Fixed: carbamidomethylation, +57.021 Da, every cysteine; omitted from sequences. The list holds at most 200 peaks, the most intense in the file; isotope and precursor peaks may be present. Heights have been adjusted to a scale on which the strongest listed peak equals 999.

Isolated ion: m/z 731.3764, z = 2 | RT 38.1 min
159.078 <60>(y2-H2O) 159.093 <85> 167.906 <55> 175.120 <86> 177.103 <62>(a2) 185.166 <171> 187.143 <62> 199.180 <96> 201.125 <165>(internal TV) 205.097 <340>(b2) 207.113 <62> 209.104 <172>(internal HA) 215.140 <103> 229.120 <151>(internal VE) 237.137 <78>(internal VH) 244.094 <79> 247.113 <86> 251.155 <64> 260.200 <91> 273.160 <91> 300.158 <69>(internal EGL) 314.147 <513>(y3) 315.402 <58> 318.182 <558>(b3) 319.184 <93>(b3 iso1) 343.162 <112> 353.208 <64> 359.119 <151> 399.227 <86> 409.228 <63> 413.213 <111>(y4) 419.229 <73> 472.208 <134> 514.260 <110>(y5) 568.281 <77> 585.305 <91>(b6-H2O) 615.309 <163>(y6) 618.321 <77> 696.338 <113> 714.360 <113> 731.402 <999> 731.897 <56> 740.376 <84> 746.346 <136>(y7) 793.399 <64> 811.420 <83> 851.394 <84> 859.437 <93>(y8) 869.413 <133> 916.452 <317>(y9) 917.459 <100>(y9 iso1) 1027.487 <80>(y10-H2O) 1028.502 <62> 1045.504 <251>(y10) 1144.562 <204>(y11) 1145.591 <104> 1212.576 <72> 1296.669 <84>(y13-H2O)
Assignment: FGIVEGLMTTVHAS, 0.99
PTMs: none
Formula: C65H104N16O20S
Share of listed intensity explained: 50%
Cleavages seen: 10 of 13
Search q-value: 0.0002
Neutral mass: 1460.738 Da
Termini: one end was not made by the enzyme
Stretches of unproven order: F1-G2, H12-S14

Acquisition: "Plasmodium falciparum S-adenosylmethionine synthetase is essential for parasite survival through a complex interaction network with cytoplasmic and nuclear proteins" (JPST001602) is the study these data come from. Proteolytic enzyme: trypsin. Fragmentation by HCD.